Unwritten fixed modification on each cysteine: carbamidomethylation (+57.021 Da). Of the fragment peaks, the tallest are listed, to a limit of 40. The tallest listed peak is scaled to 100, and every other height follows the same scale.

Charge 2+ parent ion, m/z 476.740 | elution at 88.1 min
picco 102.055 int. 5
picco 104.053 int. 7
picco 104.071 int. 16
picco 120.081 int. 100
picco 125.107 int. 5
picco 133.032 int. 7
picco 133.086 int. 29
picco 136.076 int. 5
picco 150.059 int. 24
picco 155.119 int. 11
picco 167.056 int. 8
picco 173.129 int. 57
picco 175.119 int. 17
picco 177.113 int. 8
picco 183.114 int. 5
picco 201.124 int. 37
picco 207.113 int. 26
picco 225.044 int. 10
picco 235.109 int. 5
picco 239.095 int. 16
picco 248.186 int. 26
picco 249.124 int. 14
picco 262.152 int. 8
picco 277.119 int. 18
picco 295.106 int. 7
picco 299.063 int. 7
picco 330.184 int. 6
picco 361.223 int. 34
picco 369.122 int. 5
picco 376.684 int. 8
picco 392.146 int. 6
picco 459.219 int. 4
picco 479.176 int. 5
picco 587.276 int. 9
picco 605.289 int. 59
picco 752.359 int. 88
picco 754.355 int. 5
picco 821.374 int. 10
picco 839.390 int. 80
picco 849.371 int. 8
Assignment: LSFEDVSR
How sure: firm, 99%
Mods: none | Chemical formula: C41H65N11O15 | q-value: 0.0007 | Protein: Uncharacterized protein (AXG93_3384s1030, A0A176WEW8) | Species: Marchantia polymorpha | Neutral mass: 951.465 Da | Order not shown by the fragments: E4-D5
Peaks accounted for: 102.06 imm(E), 120.08 imm(F), 173.13 a2, 175.12 y1, 183.11 b2-H2O, 201.12 b2, 207.11 int(SF-CO), 235.11 int(SF), 249.12 int(FE-CO), 262.15 y2, 277.12 int(FE), 330.18 b3-H2O, 361.22 y3, 376.68 y6++, 392.15 int(FED), 459.22 b4-H2O, 479.18 int(SFED), 587.28 y5-H2O, 605.29 y5, 752.36 y6, 821.37 y7-H2O, 839.39 y7

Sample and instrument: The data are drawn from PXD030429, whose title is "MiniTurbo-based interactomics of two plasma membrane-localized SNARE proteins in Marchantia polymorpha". The specimen is from Marchantia polymorpha. Protease: trypsin. Note that the data were acquired on Q Exactive with HCD fragmentation.